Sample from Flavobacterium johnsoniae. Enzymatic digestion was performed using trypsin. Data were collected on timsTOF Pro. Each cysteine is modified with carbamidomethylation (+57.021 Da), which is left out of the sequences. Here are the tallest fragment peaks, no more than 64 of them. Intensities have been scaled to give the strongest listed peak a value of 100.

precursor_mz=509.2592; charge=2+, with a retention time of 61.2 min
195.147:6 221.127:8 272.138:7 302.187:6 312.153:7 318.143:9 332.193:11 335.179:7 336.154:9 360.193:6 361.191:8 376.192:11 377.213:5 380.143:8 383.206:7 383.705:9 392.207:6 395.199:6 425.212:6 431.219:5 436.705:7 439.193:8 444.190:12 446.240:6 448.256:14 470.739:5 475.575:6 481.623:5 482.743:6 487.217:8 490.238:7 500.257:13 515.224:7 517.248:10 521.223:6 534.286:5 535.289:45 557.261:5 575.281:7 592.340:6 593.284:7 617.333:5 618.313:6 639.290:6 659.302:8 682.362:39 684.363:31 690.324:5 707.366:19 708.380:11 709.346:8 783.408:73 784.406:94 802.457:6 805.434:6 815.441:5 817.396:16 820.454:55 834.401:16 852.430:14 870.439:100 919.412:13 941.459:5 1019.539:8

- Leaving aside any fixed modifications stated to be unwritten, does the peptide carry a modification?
  No, nothing to report.

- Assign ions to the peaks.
  m/z 318.143: b3-H2O
m/z 335.179: y3
m/z 336.154: b3
m/z 383.206: y7-H2O++
m/z 392.207: y7++
m/z 448.256: y4
m/z 500.257: precursor-H2O++
m/z 535.289: y5
m/z 682.362: y6
m/z 783.408: y7
m/z 852.430: y8-H2O
m/z 870.439: y8

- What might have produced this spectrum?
  FSTFSLGMK
Estimated confidence: 0.99
Lower-ranked matches: none in contention

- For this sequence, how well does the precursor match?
  The m/z calculates to 509.2573, so the error is +3.7 ppm.

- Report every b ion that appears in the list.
  b3.

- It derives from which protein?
  ABC transporter ATP-binding protein (BKM63_00695, A0A1J7CQA3), residues 127 to 135 (other genes whose proteins hold it: 1).

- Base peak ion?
  The m/z 870.439 peak is y8, meaning the last 8 residues (STFSLGMK), charge 1+.